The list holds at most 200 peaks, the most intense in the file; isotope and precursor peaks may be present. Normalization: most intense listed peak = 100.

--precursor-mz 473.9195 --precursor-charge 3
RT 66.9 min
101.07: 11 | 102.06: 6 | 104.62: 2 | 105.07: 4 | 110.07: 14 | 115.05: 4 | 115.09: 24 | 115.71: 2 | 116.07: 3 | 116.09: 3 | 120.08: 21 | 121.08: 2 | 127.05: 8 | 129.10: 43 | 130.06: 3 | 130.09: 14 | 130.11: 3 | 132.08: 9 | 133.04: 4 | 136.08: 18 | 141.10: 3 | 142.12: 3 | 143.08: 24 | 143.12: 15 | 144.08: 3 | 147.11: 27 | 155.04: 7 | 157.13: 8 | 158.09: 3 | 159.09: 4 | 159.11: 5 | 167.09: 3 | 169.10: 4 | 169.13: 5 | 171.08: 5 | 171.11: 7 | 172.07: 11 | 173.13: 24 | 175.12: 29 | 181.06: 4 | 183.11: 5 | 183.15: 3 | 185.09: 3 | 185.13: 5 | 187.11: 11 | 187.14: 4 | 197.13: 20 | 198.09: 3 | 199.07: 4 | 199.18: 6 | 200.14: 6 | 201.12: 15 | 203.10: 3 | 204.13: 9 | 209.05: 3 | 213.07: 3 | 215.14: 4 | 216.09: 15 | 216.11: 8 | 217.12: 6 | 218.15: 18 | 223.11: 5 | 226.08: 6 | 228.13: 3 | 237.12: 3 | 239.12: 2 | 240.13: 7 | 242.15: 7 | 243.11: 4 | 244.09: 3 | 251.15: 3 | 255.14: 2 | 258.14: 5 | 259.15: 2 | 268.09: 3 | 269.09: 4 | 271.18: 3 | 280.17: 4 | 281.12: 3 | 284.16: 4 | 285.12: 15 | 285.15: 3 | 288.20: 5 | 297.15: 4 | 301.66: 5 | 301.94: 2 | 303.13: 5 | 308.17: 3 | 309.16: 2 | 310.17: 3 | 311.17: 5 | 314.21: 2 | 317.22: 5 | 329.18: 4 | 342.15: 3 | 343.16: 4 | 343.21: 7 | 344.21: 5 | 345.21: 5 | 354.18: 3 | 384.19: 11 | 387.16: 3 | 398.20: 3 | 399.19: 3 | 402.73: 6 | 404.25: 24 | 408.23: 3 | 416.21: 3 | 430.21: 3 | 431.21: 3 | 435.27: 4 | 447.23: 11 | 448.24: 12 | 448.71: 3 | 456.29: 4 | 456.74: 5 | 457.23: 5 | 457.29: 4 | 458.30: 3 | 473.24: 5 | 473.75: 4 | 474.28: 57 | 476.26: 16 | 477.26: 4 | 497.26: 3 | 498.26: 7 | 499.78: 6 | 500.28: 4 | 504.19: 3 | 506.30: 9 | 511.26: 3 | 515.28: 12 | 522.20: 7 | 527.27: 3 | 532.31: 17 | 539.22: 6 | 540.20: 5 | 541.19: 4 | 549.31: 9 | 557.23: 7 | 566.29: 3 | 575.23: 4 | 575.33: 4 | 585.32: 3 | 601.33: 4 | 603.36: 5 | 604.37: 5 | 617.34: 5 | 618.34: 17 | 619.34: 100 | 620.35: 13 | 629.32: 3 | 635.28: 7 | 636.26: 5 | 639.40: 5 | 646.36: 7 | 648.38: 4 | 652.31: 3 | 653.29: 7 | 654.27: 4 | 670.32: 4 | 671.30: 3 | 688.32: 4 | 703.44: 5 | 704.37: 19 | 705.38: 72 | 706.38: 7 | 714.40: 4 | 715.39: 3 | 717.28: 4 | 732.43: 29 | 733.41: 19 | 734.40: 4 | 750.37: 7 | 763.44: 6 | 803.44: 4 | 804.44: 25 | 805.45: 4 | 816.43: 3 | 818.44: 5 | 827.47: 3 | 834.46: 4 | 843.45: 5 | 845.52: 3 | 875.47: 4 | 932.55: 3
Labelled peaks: imm Q 101.07, y1-H2O 129.10, y1-NH3 130.09, y1-H2O isotope 130.11, y1 147.11, b2-NH3 155.04, y3++ 159.11, b2 172.07, y2-H2O 200.14, y2-NH3 201.12, y2 218.15, y5-NH3++ 258.14, b3-NH3 269.09, internal SQS-H2O 285.12, y6-NH3++ 301.66, internal SQS 303.13, y6++ 310.17, internal LSQ-H2O 311.17, internal SLL 314.21, y3 317.22, internal LSQ 329.18, b4 387.16, y4 404.25, internal LSQS 416.21, y5-NH3 515.28, y5 532.31, b6-H2O 557.23, b6 575.23, y6-H2O 601.33, y6 619.34, y6 isotope 620.35, b7-H2O 670.32, b7-NH3 671.30, b7 688.32, y7-H2O 714.40, y7-NH3 715.39, y7 732.43, y8 845.52, y9 932.55
Potential peptides: {"GNNTTSLLSQSVAK": "near certain"}
Elemental formula: C58H102N18O23
Precursor mass error: +0.1 ppm
Backbone bonds with an ion: 11 of 13
Protein: Cytochrome b-c1 complex subunit 2, mitochondrial (Uqcrc2, Q9DB77)
Position in protein: 302-315
Species: Mus musculus
Observed mass: 1418.737 Da
Order not fixed by the main ion series: G1-N2, N3-T4

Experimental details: Species sampled: Mus musculus. Experimental condition: genotype: wild type; material: lung; extract: integral membrane fraction (carbonate-extracted); time: adult. Digestion: trypsin.